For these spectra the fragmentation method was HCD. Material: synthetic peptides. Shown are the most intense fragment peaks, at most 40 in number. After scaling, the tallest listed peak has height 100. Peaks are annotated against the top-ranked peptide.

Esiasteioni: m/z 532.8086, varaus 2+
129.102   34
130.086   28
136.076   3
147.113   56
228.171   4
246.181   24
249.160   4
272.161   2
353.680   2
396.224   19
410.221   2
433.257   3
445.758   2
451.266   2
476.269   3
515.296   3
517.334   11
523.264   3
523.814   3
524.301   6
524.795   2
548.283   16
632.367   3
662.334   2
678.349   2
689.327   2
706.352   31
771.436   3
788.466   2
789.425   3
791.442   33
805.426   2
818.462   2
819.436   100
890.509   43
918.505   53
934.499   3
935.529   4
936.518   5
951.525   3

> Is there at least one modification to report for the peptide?
Modifications to report: none.

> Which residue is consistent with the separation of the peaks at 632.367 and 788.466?
Subtraction gives 156.099, which matches the residue mass of arginine (R) (156.101).

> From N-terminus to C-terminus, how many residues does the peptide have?
It contains 9 residues.

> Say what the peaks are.
y1 +K = 147.11; y2 +V = 246.18; y5 +TGL = 517.33; y6 +D = 632.37; y7 +R = 788.47; y8 +Y = 951.53; y8 2+ = 476.27; b3 +LYR = 433.26; b4 +D = 548.28; b6 +TG = 706.35; b6 2+ = 353.68; b7 +L = 819.44; b7 2+ = 410.22; b8 +V = 918.51; y1-H2O = 129.10; y1-NH3 = 130.09; y2-H2O = 228.17; y7-NH3 = 771.44; y8-NH3 = 934.50; b6-NH3 = 689.33; a2 = 249.16; a7 = 791.44; a8 = 890.51; prec-NH3 2+ = 524.30; TGL internal = 272.16; imm Y = 136.08

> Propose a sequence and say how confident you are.
  LYRDTGLVK 99%

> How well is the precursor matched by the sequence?
Theory gives m/z 532.8086; the error is then 0.0 ppm.

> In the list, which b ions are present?
b3, b4, b6, b7 and b8.

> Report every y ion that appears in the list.
y1, y2, y5, y6, y7 and y8.